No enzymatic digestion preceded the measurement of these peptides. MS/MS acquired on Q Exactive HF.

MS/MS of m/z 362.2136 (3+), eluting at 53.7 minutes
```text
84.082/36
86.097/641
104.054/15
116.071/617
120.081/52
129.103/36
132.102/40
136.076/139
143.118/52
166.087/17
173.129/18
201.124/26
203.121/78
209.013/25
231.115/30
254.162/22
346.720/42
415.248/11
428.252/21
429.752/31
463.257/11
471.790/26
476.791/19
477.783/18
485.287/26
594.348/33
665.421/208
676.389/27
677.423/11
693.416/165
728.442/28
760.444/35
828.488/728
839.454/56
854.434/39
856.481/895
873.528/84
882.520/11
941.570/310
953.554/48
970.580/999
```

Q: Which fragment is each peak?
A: 116.071 y1 +P, 254.162 b2 +RP, 594.348 b5 +RPS, 693.416 b6 +V, 856.481 b7 +Y, 485.287 b8^2+ +I, 676.389 b6-NH3, 839.454 b7-NH3, 665.421 a6, 828.488 a7, 463.257 int SVYI, 86.097 immonium L/I, 136.076 immonium Y

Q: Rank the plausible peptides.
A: RPRPSVYIP
Confidence: 0.99
Next best: none

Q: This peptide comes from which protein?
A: Inositol-3-phosphate synthase 1 (ISYNA1, Q9NPH2), residues 173 to 181.

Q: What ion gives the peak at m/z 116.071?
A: That peak, m/z 116.071, is y1: the last residue (P), charge 1+.